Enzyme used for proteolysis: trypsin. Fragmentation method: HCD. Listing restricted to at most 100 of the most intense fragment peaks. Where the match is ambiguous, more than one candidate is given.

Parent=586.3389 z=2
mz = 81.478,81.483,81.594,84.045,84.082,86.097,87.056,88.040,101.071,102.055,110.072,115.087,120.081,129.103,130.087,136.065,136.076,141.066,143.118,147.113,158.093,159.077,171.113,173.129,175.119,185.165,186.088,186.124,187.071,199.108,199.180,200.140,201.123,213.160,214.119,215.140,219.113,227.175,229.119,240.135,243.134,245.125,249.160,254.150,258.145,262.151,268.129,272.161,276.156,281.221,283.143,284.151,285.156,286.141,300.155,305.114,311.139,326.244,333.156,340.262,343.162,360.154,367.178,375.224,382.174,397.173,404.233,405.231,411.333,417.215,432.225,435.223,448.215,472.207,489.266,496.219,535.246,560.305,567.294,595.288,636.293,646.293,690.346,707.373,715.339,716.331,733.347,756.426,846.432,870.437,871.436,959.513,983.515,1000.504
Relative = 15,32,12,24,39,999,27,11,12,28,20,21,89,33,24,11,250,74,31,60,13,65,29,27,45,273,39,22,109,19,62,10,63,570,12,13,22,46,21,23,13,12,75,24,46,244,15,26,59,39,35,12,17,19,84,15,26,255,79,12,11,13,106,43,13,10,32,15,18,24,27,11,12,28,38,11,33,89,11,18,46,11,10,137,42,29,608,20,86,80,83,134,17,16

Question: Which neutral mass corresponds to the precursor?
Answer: 1170.663 Da; that is (m/z − 1.00728) times 2.

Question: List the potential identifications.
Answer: LVLLPTSADSR
Confidence: 0.99
Lower-ranked matches: none

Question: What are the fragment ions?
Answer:
86.097: immonium L/I
733.347: y7
213.160: b2
185.165: a2
326.244: b3
262.151: y2
959.513: y9
367.178: y7++
846.432: y8
141.066: internal SA-H2O
159.077: internal SA
199.180: internal LL-CO
227.175: internal LL
636.293: y6
175.119: y1
715.339: y7-H2O
535.246: y5
171.113: internal PT-CO
472.207: internal PTSAD
286.141: internal PTS
199.108: internal PT
268.129: y5++
158.093: y1-NH3
360.154: y3-NH3
448.215: y4
245.125: y2-NH3
88.040: immonium D
Likely also present: ADLYFANVEK/2 at m/z 585.30, with y1 147.113, b2 187.071, y2 276.156, b3 300.155, y3 375.224, y4 489.266, y5 560.305, y6 707.373, y7 870.437, y8 983.515